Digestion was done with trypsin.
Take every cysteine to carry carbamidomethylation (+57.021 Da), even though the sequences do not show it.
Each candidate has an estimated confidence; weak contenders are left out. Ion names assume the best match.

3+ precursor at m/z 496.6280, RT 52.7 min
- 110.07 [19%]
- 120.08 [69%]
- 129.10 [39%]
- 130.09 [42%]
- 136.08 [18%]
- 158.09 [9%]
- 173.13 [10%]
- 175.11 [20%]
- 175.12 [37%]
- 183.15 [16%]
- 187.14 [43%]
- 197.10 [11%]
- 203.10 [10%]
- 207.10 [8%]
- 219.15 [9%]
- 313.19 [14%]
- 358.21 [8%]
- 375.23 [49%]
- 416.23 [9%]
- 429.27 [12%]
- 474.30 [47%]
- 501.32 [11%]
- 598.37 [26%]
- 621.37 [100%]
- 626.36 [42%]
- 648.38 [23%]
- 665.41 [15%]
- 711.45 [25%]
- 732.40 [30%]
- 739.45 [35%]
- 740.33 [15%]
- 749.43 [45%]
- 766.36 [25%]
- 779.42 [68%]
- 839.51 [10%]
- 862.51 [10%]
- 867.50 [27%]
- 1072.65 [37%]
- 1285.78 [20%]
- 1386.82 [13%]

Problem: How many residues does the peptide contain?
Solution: Residue count: 13.

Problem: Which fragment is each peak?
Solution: y1 +R = 175.12, y3 +SI = 375.23, y4 +V = 474.30, y5 +F = 621.37, y6 +Q = 749.43, y7 +L = 862.51, y9 +PI = 1072.65, y11 +GR = 1285.78, y12 +T = 1386.82, b2 +TT = 203.10, b4 +GR = 416.23, b6 +PI = 626.36, b7 +L = 739.45, b8 +Q = 867.50, y1-NH3 = 158.09, y3-NH3 = 358.21, y6-NH3 = 732.40, b12-H2O++ = 648.38, a2 = 175.11, a6 = 598.37, a7 = 711.45, a8 = 839.51, imm F = 120.08

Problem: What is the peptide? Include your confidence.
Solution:
  TTGRPILQFVSIR, secure

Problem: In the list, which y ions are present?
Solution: y1, y3, y4, y5, y6, y7, y9, y11 and y12.

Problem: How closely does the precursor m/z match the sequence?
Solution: That is an error of +0.1 ppm, since the calculated m/z is 496.6279.

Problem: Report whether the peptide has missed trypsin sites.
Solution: No missed cleavages.